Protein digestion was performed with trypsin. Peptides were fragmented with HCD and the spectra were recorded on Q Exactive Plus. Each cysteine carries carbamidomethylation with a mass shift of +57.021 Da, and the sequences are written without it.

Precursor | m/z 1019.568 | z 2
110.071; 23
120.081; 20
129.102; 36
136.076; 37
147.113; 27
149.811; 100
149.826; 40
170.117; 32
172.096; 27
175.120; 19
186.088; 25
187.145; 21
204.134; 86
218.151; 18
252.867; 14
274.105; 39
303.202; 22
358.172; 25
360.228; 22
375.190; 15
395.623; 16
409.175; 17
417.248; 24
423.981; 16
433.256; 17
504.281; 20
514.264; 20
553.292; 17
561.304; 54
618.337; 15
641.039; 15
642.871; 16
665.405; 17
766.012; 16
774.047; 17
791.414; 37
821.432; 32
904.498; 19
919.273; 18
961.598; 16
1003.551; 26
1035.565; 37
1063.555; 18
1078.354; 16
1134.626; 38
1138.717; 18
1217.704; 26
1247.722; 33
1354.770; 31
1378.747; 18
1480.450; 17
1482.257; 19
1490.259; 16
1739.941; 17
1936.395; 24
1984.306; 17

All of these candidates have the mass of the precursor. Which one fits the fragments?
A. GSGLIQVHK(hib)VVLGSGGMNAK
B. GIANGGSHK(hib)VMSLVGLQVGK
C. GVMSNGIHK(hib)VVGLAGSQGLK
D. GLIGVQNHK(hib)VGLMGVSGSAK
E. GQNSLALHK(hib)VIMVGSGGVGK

GQNSLALHK(hib)VIMVGSGGVGK, listed as E.

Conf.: 90%
Annotated peaks:
110.071 H immonium
129.102 y1-H2O
147.113 y1
186.088 b2
204.134 y2
303.202 y3
360.228 y4
417.248 y5
504.281 y6
561.304 y7
791.414 y9
821.432 b8
904.498 y10
1003.551 y11
1035.565 b9
1134.626 b10
1217.704 y12
1247.722 b11
1354.770 y13
1378.747 b12